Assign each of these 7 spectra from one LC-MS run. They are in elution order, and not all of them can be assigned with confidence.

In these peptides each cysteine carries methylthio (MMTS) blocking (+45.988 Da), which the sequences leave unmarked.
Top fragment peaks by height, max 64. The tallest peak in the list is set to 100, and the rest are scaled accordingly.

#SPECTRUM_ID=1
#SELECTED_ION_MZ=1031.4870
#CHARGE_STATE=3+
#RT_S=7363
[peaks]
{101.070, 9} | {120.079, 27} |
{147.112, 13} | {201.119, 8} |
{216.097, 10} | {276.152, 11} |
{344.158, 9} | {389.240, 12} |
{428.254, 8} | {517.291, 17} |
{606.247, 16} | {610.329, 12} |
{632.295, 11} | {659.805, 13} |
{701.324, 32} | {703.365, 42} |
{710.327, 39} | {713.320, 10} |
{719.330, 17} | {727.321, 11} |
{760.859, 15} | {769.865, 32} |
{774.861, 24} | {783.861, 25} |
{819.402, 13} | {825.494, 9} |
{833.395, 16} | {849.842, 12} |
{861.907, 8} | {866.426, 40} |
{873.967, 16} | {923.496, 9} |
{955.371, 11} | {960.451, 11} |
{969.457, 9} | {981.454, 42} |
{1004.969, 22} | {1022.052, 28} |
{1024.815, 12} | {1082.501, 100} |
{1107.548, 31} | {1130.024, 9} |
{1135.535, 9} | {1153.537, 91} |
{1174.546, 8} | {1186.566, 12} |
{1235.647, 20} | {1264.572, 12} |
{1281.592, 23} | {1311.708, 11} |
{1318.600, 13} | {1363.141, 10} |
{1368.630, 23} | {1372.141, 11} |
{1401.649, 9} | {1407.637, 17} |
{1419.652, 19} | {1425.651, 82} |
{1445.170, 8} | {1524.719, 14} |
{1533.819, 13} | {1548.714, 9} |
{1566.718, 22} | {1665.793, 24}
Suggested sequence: LSM[+15.9949]EEIIAHYDTFVGSQATDYGEQLQ[+0.9840]K picked at isotope +2
ID confidence: very likely, 90%
Peak assignments: imm(Q) = 101.07 | imm(F) = 120.08 | y1 = 147.11 | internal SQ = 216.10 | internal GSQA = 344.16 | y3 = 389.24 | b5 = 606.25 | y11-H2O++ = 632.30 | b11++ = 659.81 | b6-H2O = 701.32 | y6 = 703.37 | b12++ = 710.33 | b6 = 719.33 | b13-H2O++ = 774.86 | b13++ = 783.86 | b14++ = 833.40 | b15++ = 861.91 | y7 = 866.43 | b17-H2O++ = 960.45 | b17++ = 969.46 | y8 = 981.45 | b18++ = 1004.97 | precursor-H2O+++ = 1024.82 | y9 = 1082.50 | y20++ = 1130.02 | y10-H2O = 1135.54 | y10 = 1153.54 | y21++ = 1186.57 | y11-NH3 = 1264.57 | y11 = 1281.59 | b11 = 1318.60 | y24-H2O++ = 1363.14 | y12 = 1368.63 | y24++ = 1372.14 | b12-H2O = 1401.65 | y13-H2O = 1407.64 | b12 = 1419.65 | y13 = 1425.65 | y14 = 1524.72 | b13-H2O = 1548.71 | b13 = 1566.72 | b14 = 1665.79

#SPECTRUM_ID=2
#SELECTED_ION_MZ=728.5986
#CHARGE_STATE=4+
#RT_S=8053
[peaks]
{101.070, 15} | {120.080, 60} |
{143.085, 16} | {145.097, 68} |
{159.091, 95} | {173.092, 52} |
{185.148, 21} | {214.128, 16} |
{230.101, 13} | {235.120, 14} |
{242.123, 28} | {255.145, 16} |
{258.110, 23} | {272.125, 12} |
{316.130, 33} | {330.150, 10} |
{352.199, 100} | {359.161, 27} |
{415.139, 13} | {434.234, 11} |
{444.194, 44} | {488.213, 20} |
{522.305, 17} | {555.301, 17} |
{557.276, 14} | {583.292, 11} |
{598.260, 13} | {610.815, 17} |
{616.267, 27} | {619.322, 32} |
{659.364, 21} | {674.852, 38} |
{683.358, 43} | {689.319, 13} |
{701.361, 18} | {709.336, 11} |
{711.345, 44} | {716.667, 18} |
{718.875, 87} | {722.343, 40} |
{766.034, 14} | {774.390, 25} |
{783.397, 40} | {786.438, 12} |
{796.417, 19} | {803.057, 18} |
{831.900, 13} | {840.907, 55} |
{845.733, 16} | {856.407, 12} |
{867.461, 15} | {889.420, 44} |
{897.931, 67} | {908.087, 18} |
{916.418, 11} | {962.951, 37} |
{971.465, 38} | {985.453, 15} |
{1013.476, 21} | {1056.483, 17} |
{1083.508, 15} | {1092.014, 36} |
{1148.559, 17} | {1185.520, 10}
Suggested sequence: TAWEQLGTTFNDEAQ[-17.0265]QQLAHHGLPHV
ID confidence: long shot, 25%
Alternatives: TAWEQLGTTFNDEAQQ[-17.0265]QLAHHGLPHV (long shot, 25%); TAWEQLGTTFNDEAQQQ[-17.0265]LAHHGLPHV (long shot, 25%)
Peak assignments under the best match: imm(Q) = 101.07 | imm(F) = 120.08 | a2 = 145.10 | imm(W) = 159.09 | b2 = 173.09 | internal PH = 235.12 | y2 = 255.15 | internal EQ = 258.11 | internal WE = 316.13 | y3 = 352.20 | y8++ = 434.23 | b4 = 488.21 | y5 = 522.31 | internal WEQL = 557.28 | b5-H2O = 598.26 | b5 = 616.27 | y6 = 659.36 | y13-NH3++ = 701.36 | y19+++ = 709.34 | b6-H2O = 711.35 | y21+++ = 766.03 | y14++ = 774.39 | y7 = 796.42 | y15++ = 831.90 | y8 = 867.46 | y20-NH3++ = 1083.51 | y20++ = 1092.01 | y21++ = 1148.56

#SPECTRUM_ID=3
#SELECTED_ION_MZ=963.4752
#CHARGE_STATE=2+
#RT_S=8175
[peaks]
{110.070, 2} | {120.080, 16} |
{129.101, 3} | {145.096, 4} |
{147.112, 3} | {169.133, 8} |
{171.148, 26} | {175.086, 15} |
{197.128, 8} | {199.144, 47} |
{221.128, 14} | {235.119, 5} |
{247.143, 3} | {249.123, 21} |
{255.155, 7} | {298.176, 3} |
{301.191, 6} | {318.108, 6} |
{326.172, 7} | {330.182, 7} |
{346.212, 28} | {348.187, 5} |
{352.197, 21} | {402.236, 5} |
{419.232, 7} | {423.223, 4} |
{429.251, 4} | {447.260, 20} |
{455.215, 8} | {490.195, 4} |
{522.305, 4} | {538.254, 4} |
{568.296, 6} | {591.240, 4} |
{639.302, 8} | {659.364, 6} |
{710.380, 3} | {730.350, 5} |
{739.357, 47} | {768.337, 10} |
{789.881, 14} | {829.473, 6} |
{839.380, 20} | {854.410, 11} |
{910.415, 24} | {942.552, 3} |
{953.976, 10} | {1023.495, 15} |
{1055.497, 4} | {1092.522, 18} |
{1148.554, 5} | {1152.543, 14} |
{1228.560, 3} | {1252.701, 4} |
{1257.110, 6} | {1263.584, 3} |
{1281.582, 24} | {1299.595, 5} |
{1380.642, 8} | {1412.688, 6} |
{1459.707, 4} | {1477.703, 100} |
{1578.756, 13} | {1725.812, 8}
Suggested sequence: VVFTPVEELAAETDFEK picked at isotope +2
ID confidence: very likely, 90%
Peak assignments: imm(F) = 120.08 | y1-H2O = 129.10 | y1 = 147.11 | internal PV-CO = 169.13 | a2 = 171.15 | internal PV = 197.13 | b2 = 199.14 | internal FT-CO = 221.13 | internal VF = 247.14 | internal FT = 249.12 | internal TPV = 298.18 | internal PVE = 326.17 | b3 = 346.21 | y3 = 423.22 | b4-H2O = 429.25 | b4 = 447.26 | internal PVEE = 455.22 | y4 = 538.25 | internal PVEEL = 568.30 | y5 = 639.30 | y13-H2O++ = 730.35 | y13++ = 739.36 | y6 = 768.34 | y14++ = 789.88 | y7 = 839.38 | y15-H2O++ = 854.41 | y8 = 910.42 | precursor-NH3++ = 953.98 | y9 = 1023.50 | y10 = 1152.54 | y11-H2O = 1263.58 | y11 = 1281.58 | y12 = 1380.64 | y13-H2O = 1459.71 | y13 = 1477.70 | y14 = 1578.76 | y15 = 1725.81

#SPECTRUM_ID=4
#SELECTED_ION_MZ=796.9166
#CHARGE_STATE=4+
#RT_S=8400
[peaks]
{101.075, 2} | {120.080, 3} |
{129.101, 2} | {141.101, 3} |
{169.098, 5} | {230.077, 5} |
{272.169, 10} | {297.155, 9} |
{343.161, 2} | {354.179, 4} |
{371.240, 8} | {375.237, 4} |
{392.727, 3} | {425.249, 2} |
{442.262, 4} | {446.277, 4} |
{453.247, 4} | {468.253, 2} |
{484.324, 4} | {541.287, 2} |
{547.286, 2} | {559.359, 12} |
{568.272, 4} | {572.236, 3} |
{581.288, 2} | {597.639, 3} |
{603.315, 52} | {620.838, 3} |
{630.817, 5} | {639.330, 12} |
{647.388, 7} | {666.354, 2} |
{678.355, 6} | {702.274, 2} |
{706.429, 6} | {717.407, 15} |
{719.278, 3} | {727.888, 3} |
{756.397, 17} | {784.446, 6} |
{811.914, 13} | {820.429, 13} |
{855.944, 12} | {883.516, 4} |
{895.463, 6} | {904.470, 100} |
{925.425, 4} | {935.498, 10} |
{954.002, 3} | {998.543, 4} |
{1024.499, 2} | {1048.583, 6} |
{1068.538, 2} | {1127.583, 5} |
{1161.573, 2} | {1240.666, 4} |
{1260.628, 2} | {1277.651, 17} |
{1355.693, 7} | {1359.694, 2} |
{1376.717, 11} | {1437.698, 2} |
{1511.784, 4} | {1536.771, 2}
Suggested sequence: KFVALFDNLNDVPAQGVDLEDVHYIVPR picked at isotope +1
ID confidence: near certain, 99%
Peak assignments: imm(F) = 120.08 | internal PA-CO = 141.10 | internal PA = 169.10 | internal DN = 230.08 | y2 = 272.17 | internal PAQ = 297.16 | internal DNL = 343.16 | internal PAQG = 354.18 | y3 = 371.24 | b3 = 375.24 | y6++ = 392.73 | y7++ = 442.26 | b4 = 446.28 | internal PAQGV = 453.25 | b8++ = 468.25 | y4 = 484.32 | y14+++ = 547.29 | b5 = 559.36 | internal PAQGVD = 568.27 | y16+++ = 603.32 | y10++ = 620.84 | b11-NH3++ = 630.82 | b11++ = 639.33 | y5 = 647.39 | y11++ = 678.36 | b6 = 706.43 | y12++ = 727.89 | y13++ = 756.40 | y6 = 784.45 | y14-NH3++ = 811.91 | y14++ = 820.43 | y15++ = 855.94 | y7 = 883.52 | y16-H2O++ = 895.46 | y16++ = 904.47 | b8 = 935.50 | y17++ = 954.00 | y8 = 998.54 | b9 = 1048.58 | y19++ = 1068.54 | y9 = 1127.58 | y10 = 1240.67 | b11-NH3 = 1260.63 | b11 = 1277.65 | y11 = 1355.69 | b12-NH3 = 1359.69 | b12 = 1376.72 | y13 = 1511.78

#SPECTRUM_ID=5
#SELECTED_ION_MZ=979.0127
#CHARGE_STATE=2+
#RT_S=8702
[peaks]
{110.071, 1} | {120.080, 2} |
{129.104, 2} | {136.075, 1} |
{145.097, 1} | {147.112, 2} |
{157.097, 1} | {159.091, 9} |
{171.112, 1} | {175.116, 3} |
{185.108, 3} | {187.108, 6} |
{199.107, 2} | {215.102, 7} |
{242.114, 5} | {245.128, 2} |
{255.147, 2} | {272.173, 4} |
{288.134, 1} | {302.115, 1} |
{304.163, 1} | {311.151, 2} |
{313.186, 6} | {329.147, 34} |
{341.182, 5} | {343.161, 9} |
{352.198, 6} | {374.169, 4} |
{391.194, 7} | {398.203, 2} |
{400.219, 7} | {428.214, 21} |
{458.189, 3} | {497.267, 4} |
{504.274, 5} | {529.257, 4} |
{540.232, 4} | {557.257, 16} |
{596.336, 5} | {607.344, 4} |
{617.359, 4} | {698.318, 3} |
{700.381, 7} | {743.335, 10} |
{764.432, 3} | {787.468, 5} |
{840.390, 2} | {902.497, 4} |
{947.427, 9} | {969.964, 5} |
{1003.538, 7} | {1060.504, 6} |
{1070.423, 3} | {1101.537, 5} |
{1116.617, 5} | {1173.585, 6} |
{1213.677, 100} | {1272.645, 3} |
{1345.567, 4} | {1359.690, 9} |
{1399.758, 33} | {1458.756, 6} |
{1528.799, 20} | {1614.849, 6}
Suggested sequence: DVNVEWPLTDAVIISER picked at isotope +1
ID confidence: near certain, 99%
Peak assignments: imm(W) = 159.09 | internal AV = 171.11 | y1 = 175.12 | a2 = 187.11 | b2 = 215.10 | y2 = 304.16 | internal VNV = 313.19 | b3 = 329.15 | internal NVE = 343.16 | y3-NH3 = 374.17 | y3 = 391.19 | a4 = 400.22 | b4 = 428.21 | y4 = 504.27 | b5-NH3 = 540.23 | b5 = 557.26 | y11++ = 607.34 | y5 = 617.36 | y12++ = 700.38 | b6 = 743.34 | y7 = 787.47 | b7 = 840.39 | y8 = 902.50 | y9 = 1003.54 | y10 = 1116.62 | y11 = 1213.68 | y12 = 1399.76 | y13 = 1528.80

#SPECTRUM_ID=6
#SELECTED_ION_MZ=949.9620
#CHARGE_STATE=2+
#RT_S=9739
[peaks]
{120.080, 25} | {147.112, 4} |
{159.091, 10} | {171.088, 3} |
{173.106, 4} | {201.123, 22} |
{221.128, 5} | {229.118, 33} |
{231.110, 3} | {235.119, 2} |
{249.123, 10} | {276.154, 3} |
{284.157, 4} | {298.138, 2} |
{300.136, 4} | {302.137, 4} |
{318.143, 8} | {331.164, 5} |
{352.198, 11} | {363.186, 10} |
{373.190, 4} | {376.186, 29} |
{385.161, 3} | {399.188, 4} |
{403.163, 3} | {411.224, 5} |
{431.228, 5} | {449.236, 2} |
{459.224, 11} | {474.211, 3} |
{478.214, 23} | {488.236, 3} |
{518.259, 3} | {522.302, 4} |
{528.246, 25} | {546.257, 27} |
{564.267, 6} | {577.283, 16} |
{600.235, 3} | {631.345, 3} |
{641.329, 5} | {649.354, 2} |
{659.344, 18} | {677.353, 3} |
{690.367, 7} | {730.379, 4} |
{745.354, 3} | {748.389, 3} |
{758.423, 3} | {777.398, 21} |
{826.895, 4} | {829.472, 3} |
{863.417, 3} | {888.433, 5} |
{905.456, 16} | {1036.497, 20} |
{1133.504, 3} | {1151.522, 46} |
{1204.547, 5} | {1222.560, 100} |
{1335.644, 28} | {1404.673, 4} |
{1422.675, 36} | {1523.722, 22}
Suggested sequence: DLFTSIADMQSLVDSEK
ID confidence: very likely, 90%
Peak assignments: imm(F) = 120.08 | y1 = 147.11 | a2 = 201.12 | internal FT-CO = 221.13 | b2 = 229.12 | internal FT-H2O = 231.11 | internal FT = 249.12 | y2 = 276.15 | y3 = 363.19 | b3 = 376.19 | internal LFTS = 449.24 | b4-H2O = 459.22 | y4 = 478.21 | b5-H2O = 546.26 | b5 = 564.27 | y5 = 577.28 | a6 = 649.35 | b6-H2O = 659.34 | b6 = 677.35 | y6 = 690.37 | b7-H2O = 730.38 | b7 = 748.39 | y7 = 777.40 | y15-H2O++ = 826.90 | b8 = 863.42 | y8-NH3 = 888.43 | y8 = 905.46 | y9 = 1036.50 | y10-H2O = 1133.50 | y10 = 1151.52 | y11-H2O = 1204.55 | y11 = 1222.56 | y12 = 1335.64 | b13-NH3 = 1404.67 | y13 = 1422.68 | y14 = 1523.72

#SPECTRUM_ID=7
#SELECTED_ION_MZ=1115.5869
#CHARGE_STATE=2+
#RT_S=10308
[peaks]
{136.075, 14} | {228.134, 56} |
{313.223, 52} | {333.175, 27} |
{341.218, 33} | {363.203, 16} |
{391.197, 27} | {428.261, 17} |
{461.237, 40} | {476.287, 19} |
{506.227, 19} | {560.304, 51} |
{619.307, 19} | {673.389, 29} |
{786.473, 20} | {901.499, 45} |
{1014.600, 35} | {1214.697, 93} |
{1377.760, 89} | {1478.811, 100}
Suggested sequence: IGGLYDMTYVTLDIIVQGEK picked at isotope +2
ID confidence: near certain, 99%
Peak assignments: imm(Y) = 136.08 | b3 = 228.13 | a4 = 313.22 | y3 = 333.18 | b4 = 341.22 | internal GGLY = 391.20 | y4 = 461.24 | y5 = 560.30 | b6 = 619.31 | y6 = 673.39 | y7 = 786.47 | y8 = 901.50 | y11 = 1214.70 | y12 = 1377.76 | y13 = 1478.81

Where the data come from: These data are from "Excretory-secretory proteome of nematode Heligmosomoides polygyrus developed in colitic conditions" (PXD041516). This one is from Heligmosomoides polygyrus bakeri. Sample conditions: material: excretory-secretory products; time: L4 stage (6 days post infection). The peptides result from digestion with trypsin. The data come from LTQ Orbitrap Elite.